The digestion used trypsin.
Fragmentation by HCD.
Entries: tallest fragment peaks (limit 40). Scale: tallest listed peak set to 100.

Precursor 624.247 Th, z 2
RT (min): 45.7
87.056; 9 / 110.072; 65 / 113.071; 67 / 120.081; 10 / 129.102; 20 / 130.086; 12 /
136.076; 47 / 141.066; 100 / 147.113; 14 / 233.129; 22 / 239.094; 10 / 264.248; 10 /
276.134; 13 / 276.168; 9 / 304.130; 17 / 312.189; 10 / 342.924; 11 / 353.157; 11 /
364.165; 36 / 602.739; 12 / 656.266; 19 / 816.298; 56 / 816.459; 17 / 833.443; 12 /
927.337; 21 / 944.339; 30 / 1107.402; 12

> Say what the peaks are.
147.113 y1 | 364.165 y3 | 656.266 y5 | 816.298 y6 | 1107.402 y8 | 141.066 b1 | 304.130 b2 | 129.102 y1-H2O | 130.086 y1-NH3 | 927.337 y7-NH3 | 113.071 a1 | 276.134 a2 | 136.076 imm. Y

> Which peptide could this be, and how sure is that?
[Carbamyl]-PYQC[Carbamidomethyl]YEC[Carbamidomethyl]GK
Match confidence: 99%

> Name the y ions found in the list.
y1, y3, y5, y6 and y8.

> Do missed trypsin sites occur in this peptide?
Zero.

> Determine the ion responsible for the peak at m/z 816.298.
The ion y6 accounts for m/z 816.298: the last 6 residues (CYECGK), charge 1+.

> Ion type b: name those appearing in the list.
b1 and b2.